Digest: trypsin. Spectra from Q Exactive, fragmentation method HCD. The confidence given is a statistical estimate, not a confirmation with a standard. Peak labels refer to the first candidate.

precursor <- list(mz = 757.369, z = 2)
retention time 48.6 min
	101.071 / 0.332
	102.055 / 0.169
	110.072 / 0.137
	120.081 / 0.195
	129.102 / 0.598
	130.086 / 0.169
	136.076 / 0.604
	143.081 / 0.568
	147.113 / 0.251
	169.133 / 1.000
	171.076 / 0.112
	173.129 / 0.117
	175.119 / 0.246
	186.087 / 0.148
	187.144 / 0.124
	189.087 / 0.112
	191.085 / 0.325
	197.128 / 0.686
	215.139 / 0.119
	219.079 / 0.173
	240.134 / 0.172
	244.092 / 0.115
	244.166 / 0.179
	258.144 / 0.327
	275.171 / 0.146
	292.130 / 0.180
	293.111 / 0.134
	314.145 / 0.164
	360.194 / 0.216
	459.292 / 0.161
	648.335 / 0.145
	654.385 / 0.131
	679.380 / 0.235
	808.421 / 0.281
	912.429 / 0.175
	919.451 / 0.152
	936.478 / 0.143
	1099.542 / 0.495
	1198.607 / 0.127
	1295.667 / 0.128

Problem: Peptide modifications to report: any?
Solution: Nope.

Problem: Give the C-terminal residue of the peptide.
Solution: K, that is, lysine.

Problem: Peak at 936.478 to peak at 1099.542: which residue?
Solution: Spacing 163.064 -> tyrosine (Y), residue mass 163.063.

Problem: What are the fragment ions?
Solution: 136.076 (immonium Y), 129.102 (y1-H2O), 1099.542 (y9), 101.071 (immonium Q), 258.144 (y2-NH3), 191.085 (a2), 808.421 (y7), 147.113 (y1), 679.380 (y6), 360.194 (internal PVY), 292.130 (internal GYA), 219.079 (b2), 102.055 (immonium E), 130.086 (y1-NH3), 459.292 (y4), 919.451 (y8-NH3), 275.171 (y2), 648.335 (y11(2+)), 936.478 (y8), 1295.667 (y11), 1198.607 (y10)

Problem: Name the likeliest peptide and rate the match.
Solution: {"SMPVYQEGYALQK": "99%"}

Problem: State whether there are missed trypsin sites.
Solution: Missed cleavages: none.

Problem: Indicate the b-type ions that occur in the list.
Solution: b2.

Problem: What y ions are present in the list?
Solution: y1, y2, y4, y6, y7, y8, y9, y10 and y11.